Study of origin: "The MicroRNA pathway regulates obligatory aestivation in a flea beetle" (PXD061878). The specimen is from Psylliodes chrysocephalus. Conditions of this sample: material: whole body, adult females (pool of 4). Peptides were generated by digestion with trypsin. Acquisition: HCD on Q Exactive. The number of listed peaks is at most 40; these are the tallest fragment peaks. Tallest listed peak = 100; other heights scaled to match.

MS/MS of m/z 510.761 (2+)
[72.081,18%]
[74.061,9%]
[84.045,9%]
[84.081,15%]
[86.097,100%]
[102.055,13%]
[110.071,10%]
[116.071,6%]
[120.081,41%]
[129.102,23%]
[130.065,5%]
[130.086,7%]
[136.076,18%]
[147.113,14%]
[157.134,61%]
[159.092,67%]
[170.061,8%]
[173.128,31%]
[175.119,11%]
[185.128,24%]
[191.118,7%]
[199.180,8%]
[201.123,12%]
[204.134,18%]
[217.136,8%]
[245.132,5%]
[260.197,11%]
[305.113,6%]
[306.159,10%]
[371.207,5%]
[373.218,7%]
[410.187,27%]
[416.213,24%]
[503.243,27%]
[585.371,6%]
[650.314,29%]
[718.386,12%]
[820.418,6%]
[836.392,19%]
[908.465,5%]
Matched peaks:
mz,ion
147.113,y(1) +K
204.134,y(2) +G
416.213,y(4) +PD
503.243,y(5) +S
650.314,y(6) +F
836.392,y(7) +W
185.128,b(2) +AL
371.207,b(3) +W
129.102,y(1)-H2O
130.086,y(1)-NH3
410.187,y(7)-NH3²⁺
157.134,a(2)
84.081,K-NH3 immonium
86.097,L/I immonium
120.081,F immonium
159.092,W immonium
Assignment: ALWFSPDGK (firm, 99%)
PTMs: none | Monoisotopic mass: 1019.5076 Da | Matched intensity: 68% | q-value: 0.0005 | Protein match: Venom dipeptidyl peptidase 4 (PSYICH_LOCUS9167, A0A9P0GFI0) | Position in protein: 247-255 | Observed mass: 1019.507 Da | Order not shown by the fragments: A1-L2, P6-D7